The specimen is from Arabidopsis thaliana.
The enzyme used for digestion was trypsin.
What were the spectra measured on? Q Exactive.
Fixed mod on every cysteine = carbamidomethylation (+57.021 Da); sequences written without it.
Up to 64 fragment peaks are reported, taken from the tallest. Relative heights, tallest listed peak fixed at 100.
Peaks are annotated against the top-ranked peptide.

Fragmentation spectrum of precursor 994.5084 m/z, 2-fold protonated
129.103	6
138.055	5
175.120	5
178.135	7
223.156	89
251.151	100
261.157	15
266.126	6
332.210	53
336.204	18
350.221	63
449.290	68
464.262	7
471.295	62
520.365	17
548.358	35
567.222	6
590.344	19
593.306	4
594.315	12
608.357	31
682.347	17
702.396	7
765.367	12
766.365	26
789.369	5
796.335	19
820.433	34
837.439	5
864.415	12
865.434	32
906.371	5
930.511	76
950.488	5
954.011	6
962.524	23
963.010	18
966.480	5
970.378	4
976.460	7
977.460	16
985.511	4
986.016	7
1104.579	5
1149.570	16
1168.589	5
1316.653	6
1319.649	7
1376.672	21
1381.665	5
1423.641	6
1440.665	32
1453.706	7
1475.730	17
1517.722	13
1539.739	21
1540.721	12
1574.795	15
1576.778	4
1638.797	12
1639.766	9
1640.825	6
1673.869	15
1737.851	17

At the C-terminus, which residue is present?
Lysine, symbol K.

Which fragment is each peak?
261.157 → y2 +NK
471.295 → y4 +PL
608.357 → y5 +H
820.433 → y7 +PD
1149.570 → y11
1440.665 → y14 +GSM[Oxidation]
1539.739 → y15 +V
1638.797 → y16 +V
1737.851 → y17 +V
251.151 → b2 +HI
350.221 → b3 +V
449.290 → b4 +V
548.358 → b5 +V
1168.589 → b12
1517.722 → b15 +PDH
129.103 → y1-H2O
1423.641 → y14-NH3
1475.730 → y15-CH4SO
1574.795 → y16-CH4SO
1673.869 → y17-CH4SO
332.210 → b3-H2O
1104.579 → b12-CH4SO
223.156 → a2
520.365 → a5
985.511 → precursor-H2O(2+)
986.016 → precursor-H2O(2+) isotope

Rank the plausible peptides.
HIVVVGSM[Oxidation]GGTNPDHPLNK
Confidence: high